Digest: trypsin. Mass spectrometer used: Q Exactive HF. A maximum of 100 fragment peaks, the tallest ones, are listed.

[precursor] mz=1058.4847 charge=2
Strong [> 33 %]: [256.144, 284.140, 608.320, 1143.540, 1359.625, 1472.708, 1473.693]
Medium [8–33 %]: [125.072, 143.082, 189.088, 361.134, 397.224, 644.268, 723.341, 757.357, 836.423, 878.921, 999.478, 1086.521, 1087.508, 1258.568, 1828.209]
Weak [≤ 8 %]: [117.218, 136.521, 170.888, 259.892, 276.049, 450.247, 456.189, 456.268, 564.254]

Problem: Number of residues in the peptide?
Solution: Peptide length = 20 residues.

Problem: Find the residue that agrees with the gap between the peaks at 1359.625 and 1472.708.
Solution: The gap comes to 113.083. The residue that fits is leucine or isoleucine (L/I), residue mass 113.084.

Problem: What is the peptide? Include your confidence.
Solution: STGDPWLTDGSYLDGTGFAR 0.99

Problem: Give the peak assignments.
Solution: 189.09 (b2), 256.14 (PW-CO internal), 284.14 (PW internal), 361.13 (b4), 397.22 (PWL internal), 450.25 (y4), 456.19 (GDPW internal), 608.32 (y6), 644.27 (b6), 723.34 (y7), 757.36 (b7), 836.42 (y8), 999.48 (y9), 1086.52 (y10), 1143.54 (y11), 1258.57 (y12), 1359.63 (y13), 1472.71 (y14)

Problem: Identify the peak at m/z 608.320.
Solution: The peak at m/z 608.320 is assigned to y6, which represents the last 6 residues (GTGFAR), charge 1+.

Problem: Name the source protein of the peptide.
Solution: Laminin subunit alpha-5 (LAMA5, O15230), residues 2934 to 2953.